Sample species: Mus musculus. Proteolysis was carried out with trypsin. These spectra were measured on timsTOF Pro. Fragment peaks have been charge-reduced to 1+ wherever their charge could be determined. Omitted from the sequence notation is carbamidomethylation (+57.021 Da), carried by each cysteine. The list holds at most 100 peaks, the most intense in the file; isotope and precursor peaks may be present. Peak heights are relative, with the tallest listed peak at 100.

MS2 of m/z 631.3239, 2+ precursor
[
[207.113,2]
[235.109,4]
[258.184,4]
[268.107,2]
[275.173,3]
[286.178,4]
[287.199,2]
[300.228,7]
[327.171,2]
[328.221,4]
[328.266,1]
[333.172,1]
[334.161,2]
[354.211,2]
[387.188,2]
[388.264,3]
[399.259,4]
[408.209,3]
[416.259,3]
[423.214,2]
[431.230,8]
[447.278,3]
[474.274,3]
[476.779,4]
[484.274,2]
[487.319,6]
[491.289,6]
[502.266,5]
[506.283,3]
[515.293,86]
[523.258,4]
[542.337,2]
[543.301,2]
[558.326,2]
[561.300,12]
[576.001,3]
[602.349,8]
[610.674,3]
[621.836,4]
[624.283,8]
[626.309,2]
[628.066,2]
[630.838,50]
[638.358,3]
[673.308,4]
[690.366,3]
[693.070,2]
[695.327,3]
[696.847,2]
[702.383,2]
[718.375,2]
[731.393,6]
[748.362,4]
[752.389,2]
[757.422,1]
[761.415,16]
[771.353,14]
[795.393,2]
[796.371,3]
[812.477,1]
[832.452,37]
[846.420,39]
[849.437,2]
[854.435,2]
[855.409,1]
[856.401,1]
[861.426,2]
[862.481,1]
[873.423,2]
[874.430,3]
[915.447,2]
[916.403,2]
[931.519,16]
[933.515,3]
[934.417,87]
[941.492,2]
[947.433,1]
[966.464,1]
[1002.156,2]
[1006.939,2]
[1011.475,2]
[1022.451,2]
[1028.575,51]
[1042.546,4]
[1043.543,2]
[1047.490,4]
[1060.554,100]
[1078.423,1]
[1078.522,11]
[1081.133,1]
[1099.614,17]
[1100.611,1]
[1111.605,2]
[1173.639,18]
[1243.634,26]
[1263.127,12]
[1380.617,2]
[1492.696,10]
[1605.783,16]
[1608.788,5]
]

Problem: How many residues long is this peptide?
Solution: The peptide has 10 residues.

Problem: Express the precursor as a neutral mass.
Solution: Taking the proton mass 1.00728 off the m/z and then multiplying by 2 gives 1260.633 Da.

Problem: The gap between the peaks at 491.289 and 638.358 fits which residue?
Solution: The spacing comes out at 147.069. That corresponds to phenylalanine (F), residue mass 147.068.

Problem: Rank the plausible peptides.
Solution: K(hib)IYFTDSSSK, 90%

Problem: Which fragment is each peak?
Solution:
ion	m/z
a(2)	300.228
b(2)	328.221
y(4)	408.209
b(3)	491.289
y(6)	624.283
b(4)	638.358
y(7)	771.353
b(6)	854.435
y(8)-H2O	916.403
y(8)	934.417
b(8)-NH3	1011.475
y(9)	1047.490

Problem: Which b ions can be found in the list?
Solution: b2, b3, b4 and b6.

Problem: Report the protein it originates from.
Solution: Adipocyte plasma membrane-associated protein (Apmap, Q9D7N9), residues 210 to 219.

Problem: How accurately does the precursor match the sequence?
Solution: m/z calculated: 631.3192. Resulting error: +7.5 ppm.

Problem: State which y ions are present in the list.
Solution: y4, y6, y7, y8 and y9.